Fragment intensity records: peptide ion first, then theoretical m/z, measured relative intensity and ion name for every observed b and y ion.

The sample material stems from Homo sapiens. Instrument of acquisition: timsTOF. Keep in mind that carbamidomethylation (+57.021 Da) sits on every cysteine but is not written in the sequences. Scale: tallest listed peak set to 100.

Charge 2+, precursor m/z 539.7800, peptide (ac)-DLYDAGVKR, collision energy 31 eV
271.1288 67 b2
303.2139 33 y2
402.2823 17 y3
434.1922 45 b3
459.3038 76 y4
530.3409 53 y5
549.2191 20 b4
620.2562 18 b5
645.3679 58 y6
677.2777 41 b6
776.3461 25 b7
808.4312 100 y7
904.4411 28 b8
921.5153 28 y8

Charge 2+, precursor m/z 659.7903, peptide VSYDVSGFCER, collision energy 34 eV
304.1616 4 y2
350.1711 7 b3
464.1922 11 y3
465.1980 39 b4
564.2664 9 b5
611.2606 11 y4
651.2985 6 b6
668.2820 39 y5
708.3199 3 b7
755.3141 100 y6
854.3825 36 y7
855.3883 18 b8
969.4095 26 y8
1132.4728 19 y9
1219.5048 9 y10

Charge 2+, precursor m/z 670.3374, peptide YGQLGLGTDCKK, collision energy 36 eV
221.0921 69 b2
275.2078 21 y2
349.1506 51 b3
435.2384 44 y3
462.2347 21 b4
519.2562 19 b5
550.2654 17 y4
632.3402 23 b6
651.3130 15 y5
708.3345 79 y6
790.4094 21 b8
821.4186 37 y7
878.4400 100 y8
905.4363 27 b9
991.5241 44 y9
1176.6041 18 y11
1193.5619 18 b11

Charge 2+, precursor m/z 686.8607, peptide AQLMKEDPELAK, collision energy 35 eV
313.1870 56 b3
444.2275 27 b4
557.3293 100 y5
672.3563 31 y6
701.3651 28 b6
801.3989 61 y7
816.3920 70 b7
913.4448 26 b8
929.4938 34 y8
1042.4874 26 b9
1060.5343 30 y9
1155.5714 57 b10
1173.6184 39 y10

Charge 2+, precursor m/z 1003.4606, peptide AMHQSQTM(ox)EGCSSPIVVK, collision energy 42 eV
345.2496 85 y3
468.2024 90 b4
555.3865 63 y5
683.2930 100 b6
931.3760 59 b8
946.5026 65 y9
1075.5452 61 y10

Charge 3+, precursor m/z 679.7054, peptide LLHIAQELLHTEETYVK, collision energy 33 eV
227.1754 39 b2
364.2343 61 b3
459.7740 51 b8++
477.3184 22 b4
503.7456 100 y8++
510.2922 51 y4
516.3160 29 b9++
548.3555 33 b5
560.2877 22 y9++
584.8455 49 b10++
616.8297 54 y10++
635.3693 50 b11++
639.3348 60 y5
676.4141 32 b6
681.3510 51 y11++
699.8906 38 b12++
745.3803 61 y12++
768.3774 25 y6
780.8989 48 y13++
805.4567 32 b7
814.9358 37 b14++
837.4409 30 y14++
869.4251 21 y7
896.4674 46 b15++
905.9703 11 y15++
918.5407 24 b8
946.0016 42 b16++
962.5124 26 y16++
1006.4840 29 y8
1031.6248 27 b9
1119.5681 62 y9
1232.6521 16 y10

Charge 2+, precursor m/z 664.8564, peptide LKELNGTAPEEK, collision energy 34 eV
242.1863 63 b2
276.1554 100 y2
371.2289 38 b3
484.3130 50 b4
502.2508 99 y4
573.2878 33 y5
598.3559 28 b5
655.3774 52 b6
674.3356 20 y6
731.3570 34 y7
756.4250 39 b7
827.4622 41 b8
845.4000 43 y8
958.4840 64 y9
1053.5575 39 b10
1087.5266 21 y10
1182.6001 74 b11